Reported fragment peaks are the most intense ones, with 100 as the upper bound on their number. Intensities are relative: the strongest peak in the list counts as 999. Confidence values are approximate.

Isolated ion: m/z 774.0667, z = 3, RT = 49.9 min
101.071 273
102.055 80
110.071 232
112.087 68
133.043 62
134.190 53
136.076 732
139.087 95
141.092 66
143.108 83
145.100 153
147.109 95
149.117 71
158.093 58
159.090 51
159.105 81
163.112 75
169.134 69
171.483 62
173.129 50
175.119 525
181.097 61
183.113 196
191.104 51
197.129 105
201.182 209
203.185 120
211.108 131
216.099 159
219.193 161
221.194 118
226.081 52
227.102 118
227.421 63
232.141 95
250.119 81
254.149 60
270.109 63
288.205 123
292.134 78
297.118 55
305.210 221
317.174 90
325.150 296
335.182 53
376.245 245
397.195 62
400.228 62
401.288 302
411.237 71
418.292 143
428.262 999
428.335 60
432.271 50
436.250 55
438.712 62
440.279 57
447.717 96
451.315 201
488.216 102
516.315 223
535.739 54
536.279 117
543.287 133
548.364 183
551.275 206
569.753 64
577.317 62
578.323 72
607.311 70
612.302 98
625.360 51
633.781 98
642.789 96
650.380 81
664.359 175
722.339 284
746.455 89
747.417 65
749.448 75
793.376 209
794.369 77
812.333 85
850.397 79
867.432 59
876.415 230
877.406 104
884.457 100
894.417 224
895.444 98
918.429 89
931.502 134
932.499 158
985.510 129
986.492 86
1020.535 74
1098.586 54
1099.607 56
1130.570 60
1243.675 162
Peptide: [iTRAQ8plex]-AC[Carbamidomethyl]ADATLSQITNNIDPVGR, probability 0.99
Modified residues: an iTRAQ 8-plex tag on the N-terminus and carbamidomethylation on C2
Formula: C89[13C]7H162N29[15N]O34S
Calculated mass: 2319.1796 Da
Cleavages seen: 13 of 18
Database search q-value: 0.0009
From protein: G protein subunit beta 1 (GNB1, A0A452E4A8)
Location: 9-27
Protein's organism: Capra hircus
Measured neutral mass: 2319.178 Da
Assigned peaks: 175.119 is y1; 232.141 is y2; 428.262 is y4; 543.287 is y5; 884.457 is y8; 985.510 is y9; 1098.586 is y10; 376.245 is b1; 536.279 is b2; 607.311 is b3; 722.339 is b4; 793.376 is b5; 894.417 is b6; 158.093 is y1-NH3; 411.237 is y4-NH3; 867.432 is y8-NH3; 876.415 is b6-H2O; 254.149 is PVG internal; 101.071 is imm. Q; 112.087 is imm. R-NH3; 133.043 is imm. C(cam); 305.210 is cleaved tag

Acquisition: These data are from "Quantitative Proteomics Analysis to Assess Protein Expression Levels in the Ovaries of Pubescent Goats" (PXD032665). Source organism: Capra hircus. Conditions of this sample: strain: Anhui white goat; material: ovary; itraq mix: prepubertal and pubertal ovaries. The proteins underwent trypsin digestion. Spectra from Q Exactive HF.